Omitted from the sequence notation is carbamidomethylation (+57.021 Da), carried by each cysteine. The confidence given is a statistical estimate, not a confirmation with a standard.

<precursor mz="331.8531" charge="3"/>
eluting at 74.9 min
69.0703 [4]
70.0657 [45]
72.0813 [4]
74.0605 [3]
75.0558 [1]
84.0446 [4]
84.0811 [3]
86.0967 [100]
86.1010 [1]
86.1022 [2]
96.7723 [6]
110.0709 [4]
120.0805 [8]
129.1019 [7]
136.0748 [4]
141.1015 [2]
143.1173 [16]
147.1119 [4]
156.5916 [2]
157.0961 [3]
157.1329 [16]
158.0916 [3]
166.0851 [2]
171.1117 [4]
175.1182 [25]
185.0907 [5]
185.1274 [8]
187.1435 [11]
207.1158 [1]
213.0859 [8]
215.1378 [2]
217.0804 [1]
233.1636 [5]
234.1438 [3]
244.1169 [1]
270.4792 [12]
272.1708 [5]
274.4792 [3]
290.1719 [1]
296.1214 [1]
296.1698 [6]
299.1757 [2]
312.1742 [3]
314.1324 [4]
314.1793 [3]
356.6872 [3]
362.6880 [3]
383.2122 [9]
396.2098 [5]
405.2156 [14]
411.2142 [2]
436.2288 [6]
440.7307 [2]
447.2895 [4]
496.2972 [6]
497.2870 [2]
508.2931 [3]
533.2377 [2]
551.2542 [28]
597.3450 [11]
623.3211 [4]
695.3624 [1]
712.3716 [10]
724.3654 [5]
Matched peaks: [(175.1182, "y1+"), (312.1742, "y2+"), (156.5916, "y2++"), (383.2122, "y3+"), (496.2972, "y4+"), (597.3450, "y5+"), (299.1757, "y5++"), (712.3716, "y6+"), (356.6872, "y6++"), (405.2156, "y7++"), (270.4792, "y7+++"), (440.7307, "y8++"), (185.1274, "b2+"), (158.0916, "y1-NH3+"), (290.1719, "y5-H2O++"), (396.2098, "y7-H2O++"), (157.1329, "a2+"), (185.0907, "int PD-CO"), (187.1435, "int TL-CO"), (213.0859, "int PD"), (215.1378, "int TL"), (217.0804, "int DT"), (296.1214, "int PDT-H2O"), (314.1324, "int PDT"), (70.0657, "Imm-P"), (74.0605, "Imm-T"), (86.0967, "Imm-L/I"), (110.0709, "Imm-H")]
Best hit: IAPDTLAHR
Confidence: almost certain
Chemical formula: C43H72N14O13
Mass error: -2.9 ppm
Intensity explained: 66%
Backbone bonds with an ion: 8 of 8
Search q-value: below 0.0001
Order taken from the database: none

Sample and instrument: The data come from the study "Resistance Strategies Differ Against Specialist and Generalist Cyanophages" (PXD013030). Proteins were digested with trypsin. Instrument: Q Exactive; fragmentation: HCD.